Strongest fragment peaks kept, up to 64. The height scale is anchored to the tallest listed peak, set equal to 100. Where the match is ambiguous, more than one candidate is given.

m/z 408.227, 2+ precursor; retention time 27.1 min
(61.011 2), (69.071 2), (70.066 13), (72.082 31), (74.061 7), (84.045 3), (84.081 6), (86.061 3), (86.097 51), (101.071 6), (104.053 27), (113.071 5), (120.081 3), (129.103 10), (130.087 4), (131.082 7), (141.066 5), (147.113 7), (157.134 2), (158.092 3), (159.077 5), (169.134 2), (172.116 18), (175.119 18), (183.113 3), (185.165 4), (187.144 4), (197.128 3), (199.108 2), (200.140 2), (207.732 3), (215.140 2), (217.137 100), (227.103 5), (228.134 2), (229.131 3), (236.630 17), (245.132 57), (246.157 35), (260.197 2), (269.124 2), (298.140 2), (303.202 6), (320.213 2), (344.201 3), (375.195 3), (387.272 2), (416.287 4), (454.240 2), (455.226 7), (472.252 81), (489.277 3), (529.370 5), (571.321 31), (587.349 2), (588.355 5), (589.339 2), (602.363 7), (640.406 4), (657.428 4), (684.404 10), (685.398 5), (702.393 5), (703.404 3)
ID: MLVPEAR
P(correct): 0.99
Chemical formula: C35H62N10O10S; Monoisotopic mass: 814.4371 Da; Explained intensity: 74%; Bonds covered: 6 of 6; Neutral mass: 814.439 Da; Order not shown by the fragments: none
Peak annotations: y1 = 175.119; y2 = 246.157; y3 = 375.195; y4 = 472.252; y4²⁺ = 236.630; y5 = 571.321; y6 = 684.404; b2 = 245.132; b3 = 344.201; y1-NH3 = 158.092; y2-NH3 = 229.131; y4-H2O = 454.240; y4-NH3 = 455.226; a2 = 217.137; int(VP-CO) = 169.134; int(VP) = 197.128; int(PE-CO) = 199.108; int(PE) = 227.103; int(PEA) = 298.140; imm(P) = 70.066; imm(V) = 72.082; imm(E-H2O) = 84.045; imm(L/I) = 86.097; imm(M) = 104.053
Another precursor seems to contribute: GTQLLGVK, 2+, precursor 408.25. Ions: y1 = 147.113; b2 = 159.077; y3 = 303.202; y4 = 416.287; y5 = 529.370; y6 = 657.428

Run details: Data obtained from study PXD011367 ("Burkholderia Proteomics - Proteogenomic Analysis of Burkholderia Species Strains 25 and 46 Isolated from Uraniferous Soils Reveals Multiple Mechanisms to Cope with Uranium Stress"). Taxon: Burkholderia sp. H5.7(2011). Sample details: strain: SRS-46; genome: SAMN08567954; material: cells; treatment: untreated (no uranium); dose: 0 µM uranium; time: 1 day; medium: 4 M medium with 0.04% yeast extract. The digest was prepared with trypsin. Analysis was carried out on Q Exactive.